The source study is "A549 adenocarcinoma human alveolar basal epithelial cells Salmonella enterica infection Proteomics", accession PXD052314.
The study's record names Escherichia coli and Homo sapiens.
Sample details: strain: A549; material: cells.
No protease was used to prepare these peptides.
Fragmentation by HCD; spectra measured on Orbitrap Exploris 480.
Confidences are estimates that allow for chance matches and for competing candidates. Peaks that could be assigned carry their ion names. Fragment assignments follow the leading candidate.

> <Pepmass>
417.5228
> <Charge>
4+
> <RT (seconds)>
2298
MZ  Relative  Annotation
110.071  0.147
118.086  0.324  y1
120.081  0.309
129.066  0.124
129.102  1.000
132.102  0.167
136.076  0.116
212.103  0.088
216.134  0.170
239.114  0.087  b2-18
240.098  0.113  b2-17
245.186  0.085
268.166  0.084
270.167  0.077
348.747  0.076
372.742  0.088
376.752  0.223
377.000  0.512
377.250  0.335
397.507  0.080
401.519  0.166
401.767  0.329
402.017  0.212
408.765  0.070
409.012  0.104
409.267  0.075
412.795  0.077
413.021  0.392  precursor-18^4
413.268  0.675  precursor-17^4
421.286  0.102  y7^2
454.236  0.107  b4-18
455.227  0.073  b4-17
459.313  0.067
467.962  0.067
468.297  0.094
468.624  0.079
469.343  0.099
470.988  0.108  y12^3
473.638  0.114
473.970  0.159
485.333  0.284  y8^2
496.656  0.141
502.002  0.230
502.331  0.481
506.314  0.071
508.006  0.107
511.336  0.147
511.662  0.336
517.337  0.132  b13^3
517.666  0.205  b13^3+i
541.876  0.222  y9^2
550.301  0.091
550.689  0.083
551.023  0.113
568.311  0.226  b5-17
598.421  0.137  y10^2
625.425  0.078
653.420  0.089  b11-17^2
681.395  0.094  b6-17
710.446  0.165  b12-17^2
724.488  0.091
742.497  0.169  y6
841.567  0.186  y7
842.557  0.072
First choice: QQSKILKVIRKNLV
Probability: 0.50
Also possible: QQSKILKVIRKNIV (confidence 0.50)
These differ only by I and L, which have the same mass.
Precursor neutral mass: 1666.062 Da